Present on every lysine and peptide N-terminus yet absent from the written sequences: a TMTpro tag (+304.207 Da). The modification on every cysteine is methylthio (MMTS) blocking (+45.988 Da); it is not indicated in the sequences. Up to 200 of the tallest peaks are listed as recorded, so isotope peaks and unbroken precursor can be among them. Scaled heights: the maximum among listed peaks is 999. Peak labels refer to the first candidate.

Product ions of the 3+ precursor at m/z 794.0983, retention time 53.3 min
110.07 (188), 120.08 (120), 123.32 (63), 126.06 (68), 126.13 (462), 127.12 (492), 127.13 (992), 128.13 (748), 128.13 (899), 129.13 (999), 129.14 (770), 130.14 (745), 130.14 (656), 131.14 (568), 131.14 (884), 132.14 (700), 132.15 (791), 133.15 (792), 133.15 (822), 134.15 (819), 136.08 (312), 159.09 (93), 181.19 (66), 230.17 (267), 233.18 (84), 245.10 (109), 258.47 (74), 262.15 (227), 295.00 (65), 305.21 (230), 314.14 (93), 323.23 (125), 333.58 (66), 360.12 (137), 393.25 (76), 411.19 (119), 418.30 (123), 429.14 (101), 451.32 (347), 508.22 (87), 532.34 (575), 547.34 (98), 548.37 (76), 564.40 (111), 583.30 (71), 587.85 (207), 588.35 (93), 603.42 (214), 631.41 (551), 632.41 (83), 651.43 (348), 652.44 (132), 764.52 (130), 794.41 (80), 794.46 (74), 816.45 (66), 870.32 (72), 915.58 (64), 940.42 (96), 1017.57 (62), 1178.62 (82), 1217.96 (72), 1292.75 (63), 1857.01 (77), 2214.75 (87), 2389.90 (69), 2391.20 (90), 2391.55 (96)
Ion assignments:
129.13 reporter
127.13 reporter
128.13 reporter
131.14 reporter
133.15 reporter
134.15 reporter
133.15 reporter
132.15 reporter
129.14 reporter
128.13 reporter
130.14 reporter
132.14 reporter
130.14 reporter
532.34 b2
131.14 reporter
631.41 b3
127.12 reporter
126.13 reporter
651.43 y3
451.32 y1
305.21 intact tag
603.42 a3
587.85 y8 2+
360.12 internal PM[+15.9949]D
652.44 y3 isotope
764.52 y4
418.30 b1
411.19 internal SEPP
564.40 y2
245.10 internal PM[+15.9949]
588.35 y8 2+ isotope
314.14 internal SEP
632.41 b3 isotope
Leading candidate: INVPM[+15.9949]DSEPPSEISLK (99%)
Backbone bonds with an ion: 8 of 15
Taxon: Homo sapiens
Measured neutral mass: 2379.273 Da
Peptide ends: one end was not made by the enzyme

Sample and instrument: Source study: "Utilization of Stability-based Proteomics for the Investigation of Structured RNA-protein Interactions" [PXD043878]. Origin (species): Homo sapiens. Sample details: strain: LNCaP; material: nuclear lysate. enzyme=trypsin. Mass spectrometer Orbitrap Exploris 480, fragmentation HCD.